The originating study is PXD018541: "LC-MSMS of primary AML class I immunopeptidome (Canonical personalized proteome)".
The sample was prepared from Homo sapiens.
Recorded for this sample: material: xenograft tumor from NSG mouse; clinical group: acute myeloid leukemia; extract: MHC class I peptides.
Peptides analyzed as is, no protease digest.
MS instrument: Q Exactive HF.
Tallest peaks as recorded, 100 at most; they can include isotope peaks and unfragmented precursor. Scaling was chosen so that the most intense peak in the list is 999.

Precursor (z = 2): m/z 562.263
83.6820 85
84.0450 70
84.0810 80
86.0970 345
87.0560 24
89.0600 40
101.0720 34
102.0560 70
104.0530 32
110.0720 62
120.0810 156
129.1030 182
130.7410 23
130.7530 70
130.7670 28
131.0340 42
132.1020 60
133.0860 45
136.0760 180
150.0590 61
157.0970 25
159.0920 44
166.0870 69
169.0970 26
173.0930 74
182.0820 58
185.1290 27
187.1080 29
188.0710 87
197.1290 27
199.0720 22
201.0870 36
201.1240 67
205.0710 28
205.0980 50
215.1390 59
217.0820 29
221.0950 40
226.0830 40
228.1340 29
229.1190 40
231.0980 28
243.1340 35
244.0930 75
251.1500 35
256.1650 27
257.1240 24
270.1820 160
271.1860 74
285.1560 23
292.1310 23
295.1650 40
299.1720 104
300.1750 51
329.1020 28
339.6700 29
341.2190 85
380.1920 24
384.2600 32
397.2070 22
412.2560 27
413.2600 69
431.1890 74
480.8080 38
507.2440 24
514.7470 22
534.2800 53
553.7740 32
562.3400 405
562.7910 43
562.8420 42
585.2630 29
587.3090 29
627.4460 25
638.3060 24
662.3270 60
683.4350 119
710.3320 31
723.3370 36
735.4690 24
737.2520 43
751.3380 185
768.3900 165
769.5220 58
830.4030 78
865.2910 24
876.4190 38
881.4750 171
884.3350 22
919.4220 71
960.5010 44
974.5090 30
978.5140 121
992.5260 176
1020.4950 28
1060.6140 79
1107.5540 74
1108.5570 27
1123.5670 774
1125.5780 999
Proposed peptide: unidentified